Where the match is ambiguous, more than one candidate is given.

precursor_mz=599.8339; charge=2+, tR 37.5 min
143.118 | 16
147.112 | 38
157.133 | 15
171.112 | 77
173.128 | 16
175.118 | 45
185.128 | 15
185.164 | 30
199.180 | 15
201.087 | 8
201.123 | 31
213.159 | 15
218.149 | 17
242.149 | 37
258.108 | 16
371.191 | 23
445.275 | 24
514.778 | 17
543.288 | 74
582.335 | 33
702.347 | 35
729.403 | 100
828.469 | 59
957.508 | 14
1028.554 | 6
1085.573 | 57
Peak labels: y_1 +K = 147.112, y_2 +A = 218.149, y_4 +NL = 445.275, y_5 +H = 582.335, y_6 +F = 729.403, y_7 +V = 828.469, y_8 +E = 957.508, y_9 +A = 1028.554, y_9^2 = 514.778, y_10 +G = 1085.573, y_10^2 = 543.288, b_2 +IG = 171.112, b_3 +A = 242.149, b_4 +E = 371.191, y_2-NH3 = 201.123, a_2 = 143.118, internal LA-CO = 157.133, internal LA = 185.128, internal AE = 201.087, internal GAE = 258.108
Peptide call: IGAEVFHNLAK, probability 99%
Modifications: none | Formula: C55H87N15O15 | Calculated monoisotopic mass: 1197.6506 Da | Mass error: +2.2 ppm | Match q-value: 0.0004

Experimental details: The digestion used trypsin. Run on Q Exactive HF.